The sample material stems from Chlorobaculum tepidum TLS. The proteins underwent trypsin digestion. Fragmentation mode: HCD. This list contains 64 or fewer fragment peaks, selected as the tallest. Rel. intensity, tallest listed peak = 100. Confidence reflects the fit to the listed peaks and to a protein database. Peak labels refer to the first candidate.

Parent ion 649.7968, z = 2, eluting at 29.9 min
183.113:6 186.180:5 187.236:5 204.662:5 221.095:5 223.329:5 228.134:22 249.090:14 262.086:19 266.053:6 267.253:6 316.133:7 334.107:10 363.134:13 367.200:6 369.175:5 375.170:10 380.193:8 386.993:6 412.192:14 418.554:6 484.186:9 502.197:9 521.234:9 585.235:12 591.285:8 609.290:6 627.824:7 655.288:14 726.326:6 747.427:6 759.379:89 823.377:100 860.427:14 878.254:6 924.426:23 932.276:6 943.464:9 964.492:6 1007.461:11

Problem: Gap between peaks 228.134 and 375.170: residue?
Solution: Peak-to-peak difference 147.036; matches methionine (M) with oxidation, residue mass 147.035.

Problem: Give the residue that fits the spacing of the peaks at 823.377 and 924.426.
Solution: For a gap of 101.049, the match is threonine (T), with residue mass 101.048.

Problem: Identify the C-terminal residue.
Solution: That is glutamate (E).

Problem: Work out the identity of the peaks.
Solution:
y5	655.29
y6 +A	726.33
y7 +P	823.38
y7^2	412.19
y8 +T	924.43
b2 +IN	228.13
b3 +M[+15.9949]	375.17
y5-CH4SO	591.29
y7-CH4SO	759.38
y7-CH4SO^2	380.19
y8-CH4SO	860.43
y9-CH4SO	1007.46
int(NM[+15.9949]T)	363.13

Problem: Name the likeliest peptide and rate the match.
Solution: INM[+15.9949]TPAGFRM[+15.9949]E [99%]

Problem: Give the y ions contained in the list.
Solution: y5, y6, y7 and y8.

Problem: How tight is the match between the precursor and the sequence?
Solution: The computed m/z is 649.7970; the error is therefore -0.3 ppm.

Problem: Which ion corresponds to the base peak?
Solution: Assignment for m/z 823.377: y7, i.e. the last 7 residues (PAGFRME), charge 1+.